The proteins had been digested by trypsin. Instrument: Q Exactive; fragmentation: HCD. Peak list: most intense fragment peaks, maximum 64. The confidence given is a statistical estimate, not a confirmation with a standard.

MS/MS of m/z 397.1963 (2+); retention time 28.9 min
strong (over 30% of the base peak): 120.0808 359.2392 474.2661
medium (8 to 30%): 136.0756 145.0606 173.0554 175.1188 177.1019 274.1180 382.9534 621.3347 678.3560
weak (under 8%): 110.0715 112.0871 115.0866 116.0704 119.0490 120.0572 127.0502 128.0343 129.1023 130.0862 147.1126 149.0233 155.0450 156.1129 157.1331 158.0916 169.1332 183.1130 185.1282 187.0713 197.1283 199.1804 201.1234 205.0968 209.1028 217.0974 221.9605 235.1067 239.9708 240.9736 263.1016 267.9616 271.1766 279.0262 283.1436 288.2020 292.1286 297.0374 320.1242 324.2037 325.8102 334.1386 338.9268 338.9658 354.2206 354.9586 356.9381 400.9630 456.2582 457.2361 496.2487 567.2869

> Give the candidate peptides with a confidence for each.
N(deam)GFDAIR
Match probability: 0.95
Competing matches: n/a

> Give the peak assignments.
120.08 imm. F | 474.27 y4 | 359.24 y3 | 175.12 y1 | 145.06 a2 | 621.33 y5 | 177.10 GF-CO internal | 678.36 y6 | 173.06 b2 | 288.20 y2 | 271.18 y2-NH3 | 263.10 FD internal | 158.09 y1-NH3 | 235.11 FD-CO internal | 457.24 y4-NH3 | 157.13 AI-CO internal | 185.13 AI internal | 334.14 FDA internal | 456.26 y4-H2O | 187.07 DA internal | 320.12 b3 | 205.10 GF internal | 112.09 imm. R-NH3 | 292.13 a3 | 155.05 b2-H2O

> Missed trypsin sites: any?
There are none.

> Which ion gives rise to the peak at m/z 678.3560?
The peak at m/z 678.3560 comes from y6, that is, the last 6 residues (GFDAIR), charge 1+.

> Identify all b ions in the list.
b2 and b3.